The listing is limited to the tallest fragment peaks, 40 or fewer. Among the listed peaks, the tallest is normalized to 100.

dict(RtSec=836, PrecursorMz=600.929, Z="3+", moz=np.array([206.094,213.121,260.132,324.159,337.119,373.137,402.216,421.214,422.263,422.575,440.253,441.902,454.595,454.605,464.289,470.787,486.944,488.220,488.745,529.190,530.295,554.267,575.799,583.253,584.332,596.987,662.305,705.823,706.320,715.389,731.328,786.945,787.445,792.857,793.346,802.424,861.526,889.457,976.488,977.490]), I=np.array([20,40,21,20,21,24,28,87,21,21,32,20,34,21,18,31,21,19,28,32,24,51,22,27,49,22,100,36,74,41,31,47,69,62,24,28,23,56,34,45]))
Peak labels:
464.289 y(4)
715.389 y(7)
802.424 y(8)
889.457 y(9)
976.488 y(10)
488.745 y(10)^2
554.267 y(11)^2
662.305 y(13)^2
705.823 y(14)^2
792.857 y(16)^2
373.137 b(4)-H2O
Proposed peptide: ESSSSSEMSSSGGHFGLK
Reliability: near certain, 99%
Modified residues: none | Molecular formula: C72H113N21O31S | Calculated mass: 1799.7632 Da | Share of listed intensity explained: 34% | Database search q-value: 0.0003 | Species: Mus musculus | Measured neutral mass: 1799.765 Da | Stretches of unproven order: E1-S2, S6-E7, G12-H14, F15-K18

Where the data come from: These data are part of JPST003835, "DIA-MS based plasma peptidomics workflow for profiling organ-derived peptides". The sample analysed here came from Mus musculus. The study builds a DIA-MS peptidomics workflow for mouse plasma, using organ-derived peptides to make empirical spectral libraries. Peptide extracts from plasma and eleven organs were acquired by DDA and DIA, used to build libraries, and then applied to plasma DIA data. The sample: material: muscle; extract: endogenous peptide extract. Digestion enzyme: none used. Source instrument: timsTOF HT.